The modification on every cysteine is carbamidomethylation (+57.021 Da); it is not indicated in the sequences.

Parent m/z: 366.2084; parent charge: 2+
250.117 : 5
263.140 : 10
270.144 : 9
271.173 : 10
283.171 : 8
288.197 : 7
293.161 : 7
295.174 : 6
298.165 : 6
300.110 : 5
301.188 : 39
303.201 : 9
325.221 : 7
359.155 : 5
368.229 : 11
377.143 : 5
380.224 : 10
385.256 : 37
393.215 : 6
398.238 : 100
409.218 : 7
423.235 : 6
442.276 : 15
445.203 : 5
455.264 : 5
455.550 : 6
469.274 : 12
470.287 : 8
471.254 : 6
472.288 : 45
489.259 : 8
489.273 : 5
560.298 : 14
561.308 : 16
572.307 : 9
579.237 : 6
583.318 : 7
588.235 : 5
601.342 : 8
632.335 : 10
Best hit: VYAPPGK
Match confidence: fairly confident, 95%
Competing matches: none found
PTMs: none | Chemical formula: C35H54N8O9 | Calculated monoisotopic mass: 730.4014 Da | Bonds covered: 4 of 6 | From protein: Thyroid hormone receptor-associated protein 3 (THRAP3, Q9Y2W1) | Position in protein: 475-481 | Organism: Homo sapiens | Neutral mass: 730.402 Da | Order not shown by the fragments: P5-K7
Peak assignments:
398.238,y4
301.188,y3
469.274,y5
632.335,y6
263.140,b2

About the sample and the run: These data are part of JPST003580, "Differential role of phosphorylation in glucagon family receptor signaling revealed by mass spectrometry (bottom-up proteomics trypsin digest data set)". The sample analysed here came from Homo sapiens. Experimental condition: strain: FreeStyle 293-F; material: cells; treatment: glucagon (1-29); dose: 1 µM; time: 10 min. Protease used: trypsin.